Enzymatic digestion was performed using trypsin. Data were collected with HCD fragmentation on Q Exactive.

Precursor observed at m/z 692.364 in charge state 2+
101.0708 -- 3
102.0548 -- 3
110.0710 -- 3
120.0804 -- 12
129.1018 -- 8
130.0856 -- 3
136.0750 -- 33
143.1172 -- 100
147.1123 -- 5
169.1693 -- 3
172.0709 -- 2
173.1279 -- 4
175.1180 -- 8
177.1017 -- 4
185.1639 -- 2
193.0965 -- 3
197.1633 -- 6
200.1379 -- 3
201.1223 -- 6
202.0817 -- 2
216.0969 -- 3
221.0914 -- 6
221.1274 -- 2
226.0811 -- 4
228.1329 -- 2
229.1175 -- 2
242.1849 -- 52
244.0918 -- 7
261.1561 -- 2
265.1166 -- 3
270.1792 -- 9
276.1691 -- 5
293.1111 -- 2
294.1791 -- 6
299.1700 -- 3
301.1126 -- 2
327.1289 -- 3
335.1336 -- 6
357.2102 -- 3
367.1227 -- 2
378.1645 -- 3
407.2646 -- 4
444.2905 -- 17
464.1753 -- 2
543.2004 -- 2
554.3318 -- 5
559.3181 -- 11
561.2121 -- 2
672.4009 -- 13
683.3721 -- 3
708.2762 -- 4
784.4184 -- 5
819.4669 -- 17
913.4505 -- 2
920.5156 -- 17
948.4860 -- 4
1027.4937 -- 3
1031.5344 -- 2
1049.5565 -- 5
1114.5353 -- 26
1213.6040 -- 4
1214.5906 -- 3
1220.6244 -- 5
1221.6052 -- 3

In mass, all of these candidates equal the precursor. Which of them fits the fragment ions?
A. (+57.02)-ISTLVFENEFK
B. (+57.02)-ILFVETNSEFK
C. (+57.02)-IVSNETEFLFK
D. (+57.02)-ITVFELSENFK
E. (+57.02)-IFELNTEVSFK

C, sequence (+57.02)-IVSNETEFLFK. Matched b and y fragment ions: 3 for A, 3 for B, 12 for C, 3 for D and 3 for E.

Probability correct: 90%
Annotated peaks: 102.0548 imm(E); 120.0804 imm(F); 129.1018 y1-H2O; 130.0856 y1-NH3; 143.1172 a1; 147.1123 y1; 202.0817 int(SN); 216.0969 int(NE-CO); 226.0811 int(NE-H2O); 242.1849 a2; 244.0918 int(NE); 261.1561 int(FL); 270.1792 b2; 276.1691 y2-H2O; 294.1791 y2; 357.2102 b3; 378.1645 int(TEF); 407.2646 y3; 554.3318 y4; 683.3721 y5; 784.4184 y6; 913.4505 y7; 1027.4937 y8; 1114.5353 y9; 1213.6040 y10